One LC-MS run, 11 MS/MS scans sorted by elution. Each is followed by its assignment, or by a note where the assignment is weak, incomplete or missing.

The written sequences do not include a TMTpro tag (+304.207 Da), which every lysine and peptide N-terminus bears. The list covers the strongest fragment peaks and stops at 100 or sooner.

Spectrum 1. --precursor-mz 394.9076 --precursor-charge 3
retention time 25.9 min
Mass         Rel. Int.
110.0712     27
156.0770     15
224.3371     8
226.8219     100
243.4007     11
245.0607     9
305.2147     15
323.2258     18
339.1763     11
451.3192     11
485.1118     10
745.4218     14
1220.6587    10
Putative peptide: no peptide assigned
Neutral mass: 1181.701 Da

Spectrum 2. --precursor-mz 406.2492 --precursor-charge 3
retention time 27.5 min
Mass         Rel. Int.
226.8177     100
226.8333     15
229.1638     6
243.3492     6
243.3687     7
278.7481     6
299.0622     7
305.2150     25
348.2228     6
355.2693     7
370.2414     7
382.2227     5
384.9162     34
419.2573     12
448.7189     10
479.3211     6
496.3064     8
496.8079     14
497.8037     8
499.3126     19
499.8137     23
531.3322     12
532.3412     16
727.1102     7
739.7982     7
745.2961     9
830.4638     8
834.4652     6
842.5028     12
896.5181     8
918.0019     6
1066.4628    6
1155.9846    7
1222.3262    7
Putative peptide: no confident match
Neutral mass: 1215.726 Da

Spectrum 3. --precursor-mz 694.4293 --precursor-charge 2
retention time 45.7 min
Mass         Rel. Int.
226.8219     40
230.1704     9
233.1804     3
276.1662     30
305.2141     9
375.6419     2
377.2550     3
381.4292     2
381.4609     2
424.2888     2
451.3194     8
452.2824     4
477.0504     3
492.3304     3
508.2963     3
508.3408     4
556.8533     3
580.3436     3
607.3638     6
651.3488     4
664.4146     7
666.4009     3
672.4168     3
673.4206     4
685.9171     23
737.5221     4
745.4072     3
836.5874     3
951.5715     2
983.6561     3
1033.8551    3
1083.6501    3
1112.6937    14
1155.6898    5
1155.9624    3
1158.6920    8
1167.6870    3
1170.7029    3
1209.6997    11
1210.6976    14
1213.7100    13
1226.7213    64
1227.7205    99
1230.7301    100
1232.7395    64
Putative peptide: no reliable match
Neutral mass: 1386.844 Da

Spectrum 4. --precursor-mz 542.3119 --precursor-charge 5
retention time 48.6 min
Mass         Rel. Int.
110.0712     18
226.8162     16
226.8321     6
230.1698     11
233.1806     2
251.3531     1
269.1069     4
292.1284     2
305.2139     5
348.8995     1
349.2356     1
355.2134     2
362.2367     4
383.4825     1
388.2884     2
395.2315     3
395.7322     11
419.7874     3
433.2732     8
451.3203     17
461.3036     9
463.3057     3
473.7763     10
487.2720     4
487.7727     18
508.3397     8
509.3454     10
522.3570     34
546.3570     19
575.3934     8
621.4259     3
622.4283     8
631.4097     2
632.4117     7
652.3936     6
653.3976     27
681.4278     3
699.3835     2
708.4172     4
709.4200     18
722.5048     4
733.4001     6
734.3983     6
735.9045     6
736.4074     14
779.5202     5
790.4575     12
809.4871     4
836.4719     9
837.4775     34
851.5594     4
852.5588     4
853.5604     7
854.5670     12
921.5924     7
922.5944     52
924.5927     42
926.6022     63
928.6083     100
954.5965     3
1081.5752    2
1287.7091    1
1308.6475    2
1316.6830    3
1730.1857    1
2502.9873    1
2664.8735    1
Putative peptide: none found
Neutral mass: 2706.523 Da
Several fragments fit a peptide of similar m/z: QLYQHMAK, charge 3, m/z 542.98; its peaks: y_1 at 451.3203, y_2 at 522.3570, b_2 at 546.3570, y_3 at 653.3976, b_3 at 709.4200, y_4 at 790.4575, b_4 at 837.4775, y_6 at 1081.5752

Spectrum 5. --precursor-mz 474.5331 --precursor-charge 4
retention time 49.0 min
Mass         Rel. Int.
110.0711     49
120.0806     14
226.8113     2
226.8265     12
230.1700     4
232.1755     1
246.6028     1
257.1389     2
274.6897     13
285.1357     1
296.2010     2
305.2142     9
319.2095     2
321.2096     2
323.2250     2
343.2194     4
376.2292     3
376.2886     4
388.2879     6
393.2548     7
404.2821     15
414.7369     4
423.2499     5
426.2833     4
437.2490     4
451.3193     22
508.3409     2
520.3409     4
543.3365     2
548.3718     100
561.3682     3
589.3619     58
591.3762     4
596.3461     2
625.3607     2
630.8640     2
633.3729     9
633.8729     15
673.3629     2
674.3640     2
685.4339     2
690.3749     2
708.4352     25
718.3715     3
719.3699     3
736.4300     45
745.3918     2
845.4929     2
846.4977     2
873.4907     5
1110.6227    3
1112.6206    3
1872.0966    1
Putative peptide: no reliable match
Neutral mass: 1894.103 Da

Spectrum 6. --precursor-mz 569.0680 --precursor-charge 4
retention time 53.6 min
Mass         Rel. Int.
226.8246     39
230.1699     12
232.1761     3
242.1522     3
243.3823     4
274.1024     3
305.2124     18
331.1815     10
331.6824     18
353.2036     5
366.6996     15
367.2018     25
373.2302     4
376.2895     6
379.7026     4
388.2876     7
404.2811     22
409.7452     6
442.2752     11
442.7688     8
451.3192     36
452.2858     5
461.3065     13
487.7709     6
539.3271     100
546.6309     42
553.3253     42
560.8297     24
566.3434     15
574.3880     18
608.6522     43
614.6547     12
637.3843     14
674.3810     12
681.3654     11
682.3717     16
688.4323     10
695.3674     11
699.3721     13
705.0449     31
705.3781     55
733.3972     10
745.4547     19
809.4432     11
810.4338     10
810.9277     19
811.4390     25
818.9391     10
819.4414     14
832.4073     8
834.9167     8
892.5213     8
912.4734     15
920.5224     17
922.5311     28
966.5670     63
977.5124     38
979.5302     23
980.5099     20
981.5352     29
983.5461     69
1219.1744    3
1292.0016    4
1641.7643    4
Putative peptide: FYLRPRPETGDADK
Match confidence: fairly confident
Other contenders: nothing close
Mods: only the fixed ones; Molecular formula: C90[13C]14H163N23[15N]4O29; Calculated monoisotopic mass: 2272.2461 Da; Share of listed intensity explained: 14%; Organism: Bdellovibrio bacteriovorus; Neutral mass: 2272.243 Da; Residues the ladder does not order: Y2-R4, P5-D11
Labelled peaks: tag ion at 305.2124, b_4^2+ at 442.7688, y_1 at 451.3192, b_1 at 452.2858, b_6-NH3^2+ at 560.8297, y_2 at 566.3434, y_3 at 637.3843, y_10^2+ at 695.3674, b_11-NH3^2+ at 810.4338, b_11^2+ at 818.9391, b_11^2+ isotope at 819.4414

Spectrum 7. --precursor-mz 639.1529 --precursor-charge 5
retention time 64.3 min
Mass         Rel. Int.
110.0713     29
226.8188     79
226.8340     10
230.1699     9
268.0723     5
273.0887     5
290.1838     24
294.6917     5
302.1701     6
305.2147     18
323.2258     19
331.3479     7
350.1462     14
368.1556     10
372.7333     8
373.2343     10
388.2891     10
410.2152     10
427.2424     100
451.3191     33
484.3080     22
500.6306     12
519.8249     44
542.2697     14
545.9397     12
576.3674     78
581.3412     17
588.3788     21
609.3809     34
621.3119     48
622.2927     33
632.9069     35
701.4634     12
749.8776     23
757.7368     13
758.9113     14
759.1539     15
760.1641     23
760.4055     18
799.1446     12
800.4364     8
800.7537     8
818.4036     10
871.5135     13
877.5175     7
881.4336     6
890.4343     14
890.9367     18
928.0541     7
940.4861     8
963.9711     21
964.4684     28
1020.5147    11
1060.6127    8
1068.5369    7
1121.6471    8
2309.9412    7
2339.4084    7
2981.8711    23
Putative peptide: unassigned
Neutral mass: 3190.728 Da

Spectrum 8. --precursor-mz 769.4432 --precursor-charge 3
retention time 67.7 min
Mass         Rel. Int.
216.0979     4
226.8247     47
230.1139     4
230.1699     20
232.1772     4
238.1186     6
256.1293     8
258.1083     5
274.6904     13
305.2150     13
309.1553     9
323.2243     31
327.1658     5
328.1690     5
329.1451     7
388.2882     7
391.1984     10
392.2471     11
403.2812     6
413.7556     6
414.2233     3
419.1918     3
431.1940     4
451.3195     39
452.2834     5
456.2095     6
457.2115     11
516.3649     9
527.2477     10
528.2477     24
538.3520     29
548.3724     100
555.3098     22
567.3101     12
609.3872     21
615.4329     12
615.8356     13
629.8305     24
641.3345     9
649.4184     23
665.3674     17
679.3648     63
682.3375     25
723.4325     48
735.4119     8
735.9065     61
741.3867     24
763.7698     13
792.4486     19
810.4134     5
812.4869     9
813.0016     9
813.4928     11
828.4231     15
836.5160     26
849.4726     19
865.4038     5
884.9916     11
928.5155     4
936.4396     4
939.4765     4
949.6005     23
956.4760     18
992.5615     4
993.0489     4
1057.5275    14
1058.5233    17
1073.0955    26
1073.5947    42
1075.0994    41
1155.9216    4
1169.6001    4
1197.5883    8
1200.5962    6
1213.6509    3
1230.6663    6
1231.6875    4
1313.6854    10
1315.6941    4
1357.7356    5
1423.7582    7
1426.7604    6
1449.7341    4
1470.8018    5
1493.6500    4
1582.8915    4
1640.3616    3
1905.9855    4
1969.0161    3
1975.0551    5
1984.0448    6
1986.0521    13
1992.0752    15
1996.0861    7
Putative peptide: none found
Neutral mass: 2305.308 Da

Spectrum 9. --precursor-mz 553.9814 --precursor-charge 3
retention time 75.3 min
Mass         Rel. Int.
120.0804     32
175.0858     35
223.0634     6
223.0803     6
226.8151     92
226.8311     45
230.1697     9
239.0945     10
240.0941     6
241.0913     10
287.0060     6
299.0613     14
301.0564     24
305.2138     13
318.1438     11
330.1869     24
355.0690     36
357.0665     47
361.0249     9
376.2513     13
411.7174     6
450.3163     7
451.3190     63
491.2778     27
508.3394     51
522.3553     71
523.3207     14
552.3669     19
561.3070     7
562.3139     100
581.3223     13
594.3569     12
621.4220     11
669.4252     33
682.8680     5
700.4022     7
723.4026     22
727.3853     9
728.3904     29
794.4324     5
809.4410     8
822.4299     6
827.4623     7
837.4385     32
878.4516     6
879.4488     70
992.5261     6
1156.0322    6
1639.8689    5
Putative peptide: unassigned
Neutral mass: 1658.922 Da

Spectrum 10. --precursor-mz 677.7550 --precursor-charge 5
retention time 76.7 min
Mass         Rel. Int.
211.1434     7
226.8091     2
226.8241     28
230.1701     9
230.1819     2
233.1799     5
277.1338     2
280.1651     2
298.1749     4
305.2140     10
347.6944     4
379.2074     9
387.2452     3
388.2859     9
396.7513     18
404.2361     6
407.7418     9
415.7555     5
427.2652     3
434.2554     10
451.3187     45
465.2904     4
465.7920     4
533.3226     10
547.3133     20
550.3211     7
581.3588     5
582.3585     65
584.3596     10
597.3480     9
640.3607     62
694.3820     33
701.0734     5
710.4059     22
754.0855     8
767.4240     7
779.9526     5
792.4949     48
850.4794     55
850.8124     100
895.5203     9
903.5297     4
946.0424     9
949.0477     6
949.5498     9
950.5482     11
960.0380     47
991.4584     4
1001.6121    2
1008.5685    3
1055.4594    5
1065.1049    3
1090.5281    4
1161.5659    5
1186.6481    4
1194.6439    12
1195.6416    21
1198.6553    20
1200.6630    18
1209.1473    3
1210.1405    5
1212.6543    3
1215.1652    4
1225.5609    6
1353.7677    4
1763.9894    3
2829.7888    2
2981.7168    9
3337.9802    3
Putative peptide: unknown
Neutral mass: 3383.739 Da

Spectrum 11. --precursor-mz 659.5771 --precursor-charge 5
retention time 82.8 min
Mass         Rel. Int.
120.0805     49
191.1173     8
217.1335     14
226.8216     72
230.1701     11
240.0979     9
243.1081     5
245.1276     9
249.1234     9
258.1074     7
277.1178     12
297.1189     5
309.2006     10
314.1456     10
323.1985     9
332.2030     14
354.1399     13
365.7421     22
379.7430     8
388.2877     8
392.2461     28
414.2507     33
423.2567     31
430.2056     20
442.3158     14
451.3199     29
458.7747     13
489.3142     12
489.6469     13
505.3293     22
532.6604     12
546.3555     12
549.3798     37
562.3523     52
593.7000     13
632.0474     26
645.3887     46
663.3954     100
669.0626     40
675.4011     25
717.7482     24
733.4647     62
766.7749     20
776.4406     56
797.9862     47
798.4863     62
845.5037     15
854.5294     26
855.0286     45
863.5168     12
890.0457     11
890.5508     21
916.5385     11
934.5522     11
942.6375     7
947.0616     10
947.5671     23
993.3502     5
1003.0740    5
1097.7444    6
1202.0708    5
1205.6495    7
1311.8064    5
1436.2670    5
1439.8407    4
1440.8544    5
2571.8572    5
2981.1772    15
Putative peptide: unknown
Neutral mass: 3292.849 Da

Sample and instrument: Sample origin: Bdellovibrio bacteriovorus HD100. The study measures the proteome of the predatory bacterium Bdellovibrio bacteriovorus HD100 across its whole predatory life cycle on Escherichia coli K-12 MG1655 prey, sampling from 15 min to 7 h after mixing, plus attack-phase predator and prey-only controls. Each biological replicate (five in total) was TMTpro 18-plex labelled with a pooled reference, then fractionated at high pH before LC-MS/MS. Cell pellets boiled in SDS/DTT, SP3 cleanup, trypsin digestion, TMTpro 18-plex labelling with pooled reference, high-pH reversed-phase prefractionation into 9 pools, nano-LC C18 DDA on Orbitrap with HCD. Sample conditions: strain: HD100 and K-12 MG1655; material: cell pellet; genotype: wild type; medium: Ca/HEPES buffer. The protein sample was treated with trypsin for digestion. MS/MS acquired on Orbitrap Fusion Lumos.